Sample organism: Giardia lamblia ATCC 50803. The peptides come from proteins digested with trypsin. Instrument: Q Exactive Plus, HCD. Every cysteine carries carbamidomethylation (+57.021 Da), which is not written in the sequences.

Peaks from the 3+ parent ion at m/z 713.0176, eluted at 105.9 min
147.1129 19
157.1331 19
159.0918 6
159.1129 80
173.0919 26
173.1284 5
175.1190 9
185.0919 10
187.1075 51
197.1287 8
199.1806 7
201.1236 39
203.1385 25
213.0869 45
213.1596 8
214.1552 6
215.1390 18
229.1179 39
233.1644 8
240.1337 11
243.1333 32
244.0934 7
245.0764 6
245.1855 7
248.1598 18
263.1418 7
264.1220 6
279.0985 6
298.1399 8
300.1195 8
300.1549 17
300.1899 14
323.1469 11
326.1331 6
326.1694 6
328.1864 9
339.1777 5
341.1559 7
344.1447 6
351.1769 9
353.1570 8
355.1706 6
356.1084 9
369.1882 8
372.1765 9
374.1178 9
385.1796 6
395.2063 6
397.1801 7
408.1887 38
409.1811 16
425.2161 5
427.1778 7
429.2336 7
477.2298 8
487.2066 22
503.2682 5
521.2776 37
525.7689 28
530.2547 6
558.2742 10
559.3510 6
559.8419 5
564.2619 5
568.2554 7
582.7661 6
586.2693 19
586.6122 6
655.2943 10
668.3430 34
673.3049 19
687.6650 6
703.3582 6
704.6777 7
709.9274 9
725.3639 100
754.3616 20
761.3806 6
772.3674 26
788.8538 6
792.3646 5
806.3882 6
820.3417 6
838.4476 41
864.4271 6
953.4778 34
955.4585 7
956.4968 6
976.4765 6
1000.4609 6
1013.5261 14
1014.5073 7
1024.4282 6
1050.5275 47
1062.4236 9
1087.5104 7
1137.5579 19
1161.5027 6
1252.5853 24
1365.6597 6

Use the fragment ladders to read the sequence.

Neutral mass 2136.031 Da (precursor m/z 713.0176, 3+).

Beginning at water plus a proton (19.018), read the y ions from the C-terminus:
y1 147.1129: +128.0951 = K
y2 248.1598: +101.0469 = T
y3 408.1887: +160.0289 = C(+57.02)
y4 521.2776: +113.0889 = L/I
y5 668.3430: +147.0654 = F
y6 725.3639: +57.0209 = G
y7 838.4476: +113.0837 = L/I
y8 953.4778: +115.0302 = D
y9 1050.5275: +97.0497 = P
y10 1137.5579: +87.0304 = S
y11 1252.5853: +115.0274 = D
y12 1365.6597: +113.0744 = L/I
Last y -> MH+ (whole peptide): 771.38 = an open gap

Start at 1.007 (a proton) and follow the b series from the N-terminus:
b2 187.1075: +186.1002 = a gap that could be S + V
b3 300.1899: +113.0824 = L/I
b4 429.2336: +129.0437 = E
b5 558.2742: +129.0406 = E
b6 673.3049: +115.0307 = D
b7 772.3674: +99.0625 = V
b? 1087.5104: +315.1430 = an open gap

These singly charged ions give only part of the sequence: <186.1002>LEEDVLDSPDLGFLCTK. L is written for L/I.

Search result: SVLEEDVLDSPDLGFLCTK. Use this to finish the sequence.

SV weighs 186.100, for the gap of 186.1002.
Whole peptide: calculated 2136.030 Da, measured 2136.031.

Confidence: very high, 99%
Peak assignments: y1 (147.1129) | y2 (248.1598) | y3 (408.1887) | y4 (521.2776) | y5 (668.3430) | y6 (725.3639) | y7 (838.4476) | y8 (953.4778) | y9 (1050.5275) | y9^2 (525.7689) | y10 (1137.5579) | y11 (1252.5853) | y12 (1365.6597) | b2 (187.1075) | b3 (300.1899) | b4 (429.2336) | b5 (558.2742) | b6 (673.3049) | b7 (772.3674) | b10 (1087.5104) | y4-H2O (503.2682) | b6-H2O (655.2943) | b7-H2O (754.3616) | a2 (159.1129) | internal SP (185.0919) | internal LD-CO (201.1236) | internal PD (213.0869) | internal VL (213.1596) | internal LE-CO (215.1390) | internal LD (229.1179) | internal LE (243.1333) | internal ED (245.0764) | internal DSP (300.1195) | internal EDV-H2O (326.1331) | internal PDL (326.1694) | internal DVL (328.1864) | internal EDV (344.1447) | internal EED-H2O (356.1084) | internal LEE (372.1765) | internal EED (374.1178)